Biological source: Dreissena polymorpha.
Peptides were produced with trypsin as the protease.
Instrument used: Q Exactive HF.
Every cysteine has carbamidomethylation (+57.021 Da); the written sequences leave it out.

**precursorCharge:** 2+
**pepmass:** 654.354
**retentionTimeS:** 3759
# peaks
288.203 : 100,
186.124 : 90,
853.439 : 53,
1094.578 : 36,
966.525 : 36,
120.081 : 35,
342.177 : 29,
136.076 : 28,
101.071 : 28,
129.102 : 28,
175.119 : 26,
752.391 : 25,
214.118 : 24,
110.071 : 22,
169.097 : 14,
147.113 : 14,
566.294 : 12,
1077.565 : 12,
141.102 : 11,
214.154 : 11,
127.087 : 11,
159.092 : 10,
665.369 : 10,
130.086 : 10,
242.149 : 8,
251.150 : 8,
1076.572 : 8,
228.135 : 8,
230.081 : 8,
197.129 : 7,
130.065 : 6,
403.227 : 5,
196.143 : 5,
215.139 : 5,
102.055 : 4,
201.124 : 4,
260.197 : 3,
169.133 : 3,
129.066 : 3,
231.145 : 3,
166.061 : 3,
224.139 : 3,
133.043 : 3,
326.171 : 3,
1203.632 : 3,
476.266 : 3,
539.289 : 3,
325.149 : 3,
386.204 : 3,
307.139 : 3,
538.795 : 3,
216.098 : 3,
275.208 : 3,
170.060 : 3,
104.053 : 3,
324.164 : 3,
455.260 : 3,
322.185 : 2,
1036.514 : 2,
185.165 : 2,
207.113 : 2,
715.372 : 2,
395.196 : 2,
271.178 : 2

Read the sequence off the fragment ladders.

Since the precursor at m/z 654.354 has charge 2+, its neutral mass is 1306.693 Da.

Reading the y ions from the C-terminus, with water plus a proton (19.018) as the start:
y1 175.119: +156.101 = R
y2 288.203: +113.084 = L/I
y3 403.227: +115.024 = D
y4 566.294: +163.067 = Y
y? 752.391: +186.097 = a gap, perhaps W, or S + V
y? 853.439: +101.048 = T
y? 966.525: +113.086 = L/I
y? 1094.578: +128.053 = Q
From the end of the y ladder to the whole peptide (MH+): 213.12 = a gap, perhaps G + R, or N + V

b series, N-terminal end first, starting from the mass of a proton (1.007):
b2 214.118: +213.111 = a gap, perhaps G + R, or N + V
b3 342.177: +128.059 = Q
b4 455.260: +113.083 = L/I

What the steps support is [213.111]QLT[186.097]YDLR; they leave the rest open. Mass does not tell L from I, so L stands for either.

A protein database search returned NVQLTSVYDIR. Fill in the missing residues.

213.111: NV, 213.111 by calculation
186.097: SV, 186.100 by calculation
Whole peptide: calculated 1306.688 Da, measured 1306.693.

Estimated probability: 0.99
Fragment ions:
y1: 175.12
y2: 288.20
y3: 403.23
y4: 566.29
y6: 752.39
y7: 853.44
y8: 966.53
y9: 1094.58
b2: 214.12
b3: 342.18
b4: 455.26
y2-NH3: 271.18
y3-NH3: 386.20
y9-H2O: 1076.57
y9-NH3: 1077.57
y9-H2O^2+: 538.80
b3-H2O: 324.16
b3-NH3: 325.15
a2: 186.12
int(LT-H2O): 197.13
int(QL-CO): 214.15
int(LT): 215.14
int(VQ): 228.14
int(QL): 242.15
Imm-Q: 101.07
Imm-Y: 136.08